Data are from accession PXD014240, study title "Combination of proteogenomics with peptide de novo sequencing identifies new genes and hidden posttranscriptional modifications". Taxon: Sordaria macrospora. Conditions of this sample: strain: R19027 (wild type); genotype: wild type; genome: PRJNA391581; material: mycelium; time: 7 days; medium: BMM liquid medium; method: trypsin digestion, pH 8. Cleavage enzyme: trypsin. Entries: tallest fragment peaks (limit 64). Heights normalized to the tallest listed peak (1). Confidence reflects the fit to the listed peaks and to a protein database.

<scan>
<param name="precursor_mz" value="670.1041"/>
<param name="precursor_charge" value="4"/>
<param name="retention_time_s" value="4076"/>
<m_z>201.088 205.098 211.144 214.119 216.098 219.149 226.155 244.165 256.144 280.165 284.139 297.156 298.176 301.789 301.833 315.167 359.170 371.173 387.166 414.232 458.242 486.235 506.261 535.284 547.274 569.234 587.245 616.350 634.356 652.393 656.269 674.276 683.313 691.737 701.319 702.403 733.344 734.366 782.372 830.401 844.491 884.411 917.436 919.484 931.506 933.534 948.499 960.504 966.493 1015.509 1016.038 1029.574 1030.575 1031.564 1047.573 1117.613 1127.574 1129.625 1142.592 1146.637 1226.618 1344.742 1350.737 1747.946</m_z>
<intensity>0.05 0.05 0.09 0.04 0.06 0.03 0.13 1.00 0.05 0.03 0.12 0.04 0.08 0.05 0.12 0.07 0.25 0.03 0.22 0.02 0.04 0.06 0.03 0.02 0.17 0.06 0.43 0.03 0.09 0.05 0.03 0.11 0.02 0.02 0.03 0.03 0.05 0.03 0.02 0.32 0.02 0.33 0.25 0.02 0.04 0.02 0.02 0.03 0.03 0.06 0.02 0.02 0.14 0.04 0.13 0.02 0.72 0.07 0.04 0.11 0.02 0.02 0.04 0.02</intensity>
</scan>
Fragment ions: 244.165 (y2 +PK), 547.274 (y5 +STD), 733.344 (y6 +W), 830.401 (y7 +P), 917.436 (y8 +S), 1127.574 (y10 +PL), 1226.618 (y11 +V), 1030.575 (y18^2), 201.088 (b2 +EA), 226.155 (y2-H2O), 387.166 (b4-H2O), 486.235 (b5-H2O), 701.319 (b7-H2O), 1142.592 (b11-H2O), 205.098 (int GF), 211.144 (int PL), 214.119 (int VN), 216.098 (int NT), 256.144 (int PW-CO), 280.165 (int PLS-H2O), 284.139 (int PW), 297.156 (int VNT-H2O), 298.176 (int PLS), 315.167 (int VNT), 371.173 (int SPW), 414.232 (int VNTV), 506.261 (int VKDY), 535.284 (int KDYK), 587.245 (int PWSTD)
Peptide: EAGFVNTVVKDYKVPLSPWSTDPK
Estimated probability: 90%
Alternative assignments: n/a
PTMs: none
Elemental formula: C124H189N29O37
Precursor mass error: +2.8 ppm
Matched intensity: 68%
Protein: S-adenosyl-L-methionine-dependent methyltransferase (SMACR_09840, A0A8S8Z961)
Protein positions: 251-274
Residues whose order the peaks leave open: E1-A2, G3-N6, T7-K13, P15-L16, S20-D22, P23-K24